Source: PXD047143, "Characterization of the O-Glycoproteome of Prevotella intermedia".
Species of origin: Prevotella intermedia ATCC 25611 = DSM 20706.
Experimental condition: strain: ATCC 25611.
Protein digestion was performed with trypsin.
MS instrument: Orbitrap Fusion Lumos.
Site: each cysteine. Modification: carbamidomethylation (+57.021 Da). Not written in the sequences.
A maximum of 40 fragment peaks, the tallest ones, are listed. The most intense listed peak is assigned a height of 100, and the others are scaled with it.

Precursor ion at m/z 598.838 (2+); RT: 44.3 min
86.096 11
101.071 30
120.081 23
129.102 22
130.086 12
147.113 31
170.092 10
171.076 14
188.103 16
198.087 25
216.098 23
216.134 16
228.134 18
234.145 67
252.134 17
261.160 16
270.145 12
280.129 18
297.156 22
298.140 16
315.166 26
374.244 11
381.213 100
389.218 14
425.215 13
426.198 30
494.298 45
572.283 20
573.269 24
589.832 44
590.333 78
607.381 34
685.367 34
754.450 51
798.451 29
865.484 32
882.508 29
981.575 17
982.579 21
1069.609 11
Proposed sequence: QSVQFLIFSK
Confidence in the match: 0.99
Theoretical neutral mass: 1195.6601 Da
Intensity explained: 85%
Measured neutral mass: 1195.661 Da
Order not shown by the fragments: Q1-S2
Assigned peaks: 86.10: Imm-L/I, 101.07: a1+, 120.08: Imm-F, 129.10: y1-H2O+, 130.09: y1-NH3+, 147.11: y1+, 188.10: a2+, 198.09: b2-H2O+, 216.10: b2+, 216.13: y2-H2O+, 228.13: int. VQ, 234.15: y2+, 261.16: int. FL, 297.16: b3-H2O+, 298.14: b3-NH3+, 315.17: b3+, 374.24: int. FLI, 381.21: y3+, 389.22: int. QFL, 425.22: b4-H2O+, 426.20: b4-NH3+, 494.30: y4+, 572.28: b5-H2O+, 573.27: b5-NH3+, 589.83: precursor-H2O++, 607.38: y5+, 685.37: b6-H2O+, 754.45: y6+, 798.45: b7-H2O+, 865.48: y7-NH3+, 882.51: y7+, 981.58: y8+, 982.58: y8+ M+1